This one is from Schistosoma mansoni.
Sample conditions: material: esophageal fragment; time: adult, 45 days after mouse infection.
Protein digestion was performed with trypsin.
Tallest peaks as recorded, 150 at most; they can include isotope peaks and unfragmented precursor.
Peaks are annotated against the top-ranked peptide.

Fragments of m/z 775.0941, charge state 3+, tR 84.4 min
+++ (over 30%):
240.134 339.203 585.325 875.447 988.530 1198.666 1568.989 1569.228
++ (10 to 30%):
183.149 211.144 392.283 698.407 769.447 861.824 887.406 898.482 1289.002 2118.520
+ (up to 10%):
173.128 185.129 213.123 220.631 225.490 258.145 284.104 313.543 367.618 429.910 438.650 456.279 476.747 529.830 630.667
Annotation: [(875.447, "y8"), (988.530, "y9 +L"), (1198.666, "y11 +PL"), (258.145, "b2 +(cam)-LS"), (456.279, "b4 +VV"), (585.325, "b5 +E"), (698.407, "b6 +L"), (769.447, "b7 +A"), (898.482, "b8 +E"), (240.134, "b2-H2O"), (339.203, "b3-H2O"), (183.149, "PL-CO internal"), (185.129, "LA internal"), (211.144, "PL internal")]
Best hit: (cam)-LSVVELAELNPLLGSQEDVLK
Confidence in the match: low
Neutral mass: 2322.260 Da